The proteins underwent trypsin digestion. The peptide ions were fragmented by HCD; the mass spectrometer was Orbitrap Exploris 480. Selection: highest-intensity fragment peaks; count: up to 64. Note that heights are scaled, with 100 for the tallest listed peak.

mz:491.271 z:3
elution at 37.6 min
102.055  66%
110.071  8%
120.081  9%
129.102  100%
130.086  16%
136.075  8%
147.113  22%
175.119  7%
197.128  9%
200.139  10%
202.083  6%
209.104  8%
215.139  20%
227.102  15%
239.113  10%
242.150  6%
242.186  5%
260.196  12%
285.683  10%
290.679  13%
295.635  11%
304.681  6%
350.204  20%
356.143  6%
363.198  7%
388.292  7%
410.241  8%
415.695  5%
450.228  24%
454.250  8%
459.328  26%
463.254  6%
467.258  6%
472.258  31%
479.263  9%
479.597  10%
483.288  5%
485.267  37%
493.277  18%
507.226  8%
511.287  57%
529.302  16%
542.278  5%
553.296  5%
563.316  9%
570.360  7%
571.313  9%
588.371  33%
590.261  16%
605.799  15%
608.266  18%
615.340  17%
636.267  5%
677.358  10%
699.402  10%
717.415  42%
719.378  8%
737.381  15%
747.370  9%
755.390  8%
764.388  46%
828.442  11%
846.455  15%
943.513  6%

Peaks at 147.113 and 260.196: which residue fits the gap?
It works out to 113.083, which fits leucine or isoleucine (L/I) (residue mass 113.084).

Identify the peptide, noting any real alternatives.
ELKGTPEEEAKLK (firm, 99%)

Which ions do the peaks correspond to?
- y1, 147.113
- y2, 260.196
- y3, 388.292
- y4, 459.328
- y5, 588.371
- y6, 717.415
- y7, 846.455
- y8, 943.513
- y8^2, 472.258
- y11^2, 615.340
- b5, 529.302
- b7, 755.390
- y1-H2O, 129.102
- y1-NH3, 130.086
- y2-H2O, 242.186
- y5-H2O, 570.360
- y5-H2O^2, 285.683
- y6-H2O, 699.402
- y6-H2O^2, 350.204
- y7-H2O, 828.442
- y8-H2O^2, 463.254
- b4-H2O, 410.241
- b5-H2O, 511.287
- b7-H2O, 737.381
- a1, 102.055
- a2, 215.139
- p-H2O^3, 485.267
- internal-AK, 200.139
- internal-PE, 227.102
- internal-PEE, 356.143
Apparently also in the isolation window: HTPGNTVSNLSSTR, charge 3, m/z 490.91; its peaks: y1 175.119, b2 239.113, y3 363.198, y4 450.228, y5 563.316, y6 677.358, y7 764.388